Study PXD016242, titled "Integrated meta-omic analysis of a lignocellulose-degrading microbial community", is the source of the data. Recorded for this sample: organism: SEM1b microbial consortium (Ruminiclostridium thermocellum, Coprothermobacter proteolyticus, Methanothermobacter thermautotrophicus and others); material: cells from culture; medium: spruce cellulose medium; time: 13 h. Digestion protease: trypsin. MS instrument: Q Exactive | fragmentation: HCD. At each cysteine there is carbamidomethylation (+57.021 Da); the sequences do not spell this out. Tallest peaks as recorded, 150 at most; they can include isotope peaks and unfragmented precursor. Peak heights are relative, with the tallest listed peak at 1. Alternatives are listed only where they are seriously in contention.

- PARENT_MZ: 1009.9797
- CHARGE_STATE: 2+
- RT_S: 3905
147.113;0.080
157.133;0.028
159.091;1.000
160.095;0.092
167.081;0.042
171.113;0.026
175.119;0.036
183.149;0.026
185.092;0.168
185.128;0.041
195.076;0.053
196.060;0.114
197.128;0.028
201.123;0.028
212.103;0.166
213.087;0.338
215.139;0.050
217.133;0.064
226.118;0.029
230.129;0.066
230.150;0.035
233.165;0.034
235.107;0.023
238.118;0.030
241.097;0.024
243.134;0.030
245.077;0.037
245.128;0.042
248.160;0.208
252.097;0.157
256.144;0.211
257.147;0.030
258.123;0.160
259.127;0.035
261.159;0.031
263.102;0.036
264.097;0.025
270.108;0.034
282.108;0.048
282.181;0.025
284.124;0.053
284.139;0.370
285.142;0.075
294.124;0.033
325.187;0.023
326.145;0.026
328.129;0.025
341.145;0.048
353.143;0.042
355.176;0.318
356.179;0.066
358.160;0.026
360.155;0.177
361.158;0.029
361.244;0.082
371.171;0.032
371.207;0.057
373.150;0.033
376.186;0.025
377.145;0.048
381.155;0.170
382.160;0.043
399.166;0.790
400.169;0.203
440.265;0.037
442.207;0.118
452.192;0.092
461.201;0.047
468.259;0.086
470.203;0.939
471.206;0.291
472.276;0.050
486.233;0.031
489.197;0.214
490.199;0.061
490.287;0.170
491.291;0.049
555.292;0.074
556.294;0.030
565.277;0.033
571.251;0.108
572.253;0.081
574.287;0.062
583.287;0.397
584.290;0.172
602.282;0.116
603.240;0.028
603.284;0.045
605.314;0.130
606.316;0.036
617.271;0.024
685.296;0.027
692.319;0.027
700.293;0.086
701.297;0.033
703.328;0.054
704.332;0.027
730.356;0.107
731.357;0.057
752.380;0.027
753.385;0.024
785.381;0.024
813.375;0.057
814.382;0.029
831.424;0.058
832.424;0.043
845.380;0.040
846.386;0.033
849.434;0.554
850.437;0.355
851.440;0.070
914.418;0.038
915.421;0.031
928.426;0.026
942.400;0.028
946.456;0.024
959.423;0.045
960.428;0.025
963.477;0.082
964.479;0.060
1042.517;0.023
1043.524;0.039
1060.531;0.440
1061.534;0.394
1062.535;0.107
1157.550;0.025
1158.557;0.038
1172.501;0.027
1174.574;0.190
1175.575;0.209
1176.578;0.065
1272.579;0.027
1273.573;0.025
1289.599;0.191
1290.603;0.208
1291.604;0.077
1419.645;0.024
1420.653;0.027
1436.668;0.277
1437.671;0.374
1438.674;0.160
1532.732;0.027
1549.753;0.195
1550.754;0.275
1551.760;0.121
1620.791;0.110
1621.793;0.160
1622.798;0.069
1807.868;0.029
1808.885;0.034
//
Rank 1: DPWALFDNPNPFDEITK [99%]
Molecular formula: C94H131N21O29
Theoretical neutral mass: 2017.9422 Da
Precursor mass error: +1.3 ppm
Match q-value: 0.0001
Observed mass: 2017.945 Da
Stretches of unproven order: D1-P2
Fragment assignments: [(147.113, "y1"), (157.133, "internal AL-CO"), (159.091, "W immonium"), (160.095, "W immonium isotope"), (185.092, "a2"), (185.128, "internal AL"), (195.076, "b2-H2O"), (197.128, "internal IT-H2O"), (212.103, "internal NP"), (213.087, "b2"), (215.139, "internal IT"), (217.133, "internal PF-CO"), (230.129, "internal WA-CO"), (230.150, "y2-H2O"), (233.165, "internal LF-CO"), (235.107, "internal FD-CO"), (243.134, "internal EI"), (245.077, "internal DE"), (245.128, "internal PF"), (248.160, "y2"), (256.144, "internal PW-CO"), (257.147, "internal PW-CO isotope"), (258.123, "internal WA"), (259.127, "internal WA isotope"), (261.159, "internal LF"), (263.102, "internal FD"), (284.139, "internal PW"), (285.142, "internal PW isotope"), (326.145, "internal NPN"), (355.176, "internal PWA"), (356.179, "internal PWA isotope"), (358.160, "internal DEI"), (360.155, "internal PFD"), (361.158, "internal PFD isotope"), (361.244, "y3"), (371.171, "a3"), (371.207, "internal WAL"), (376.186, "internal LFD"), (377.145, "internal FDN"), (381.155, "b3-H2O"), (382.160, "b3-H2O isotope"), (399.166, "b3"), (400.169, "b3 isotope"), (442.207, "a4"), (452.192, "b4-H2O"), (468.259, "internal PWAL"), (470.203, "b4"), (471.206, "b4 isotope"), (472.276, "y4-H2O"), (489.197, "internal PFDE"), (490.199, "internal PFDE isotope"), (490.287, "y4"), (491.291, "y4 isotope"), (555.292, "a5"), (556.294, "a5 isotope"), (565.277, "b5-H2O"), (571.251, "internal PNPFD"), (572.253, "internal PNPFD isotope"), (583.287, "b5"), (584.290, "b5 isotope"), (602.282, "internal PFDEI"), (603.284, "internal PFDEI isotope"), (605.314, "y5"), (606.316, "y5 isotope"), (700.293, "internal PNPFDE"), (701.297, "internal PNPFDE isotope"), (703.328, "internal PFDEIT"), (704.332, "internal PFDEIT isotope"), (730.356, "b6"), (731.357, "b6 isotope"), (752.380, "y6"), (753.385, "y6 isotope"), (831.424, "y7-H2O"), (832.424, "y7-H2O isotope"), (845.380, "b7"), (846.386, "b7 isotope"), (849.434, "y7"), (850.437, "y7 isotope"), (851.440, "y7 2nd isotope"), (942.400, "b8-NH3"), (946.456, "y8-NH3"), (959.423, "b8"), (960.428, "b8 isotope"), (963.477, "y8"), (964.479, "y8 isotope"), (1042.517, "y9-H2O"), (1060.531, "y9"), (1061.534, "y9 isotope"), (1062.535, "y9 2nd isotope"), (1157.550, "y10-NH3"), (1174.574, "y10"), (1175.575, "y10 isotope"), (1176.578, "y10 2nd isotope"), (1272.579, "y11-NH3"), (1273.573, "y11-NH3 isotope"), (1289.599, "y11"), (1290.603, "y11 isotope"), (1291.604, "y11 2nd isotope"), (1419.645, "y12-NH3"), (1420.653, "y12-NH3 isotope"), (1436.668, "y12"), (1437.671, "y12 isotope"), (1438.674, "y12 2nd isotope"), (1532.732, "y13-NH3"), (1549.753, "y13"), (1550.754, "y13 isotope"), (1551.760, "y13 2nd isotope"), (1620.791, "y14"), (1621.793, "y14 isotope"), (1622.798, "y14 2nd isotope")]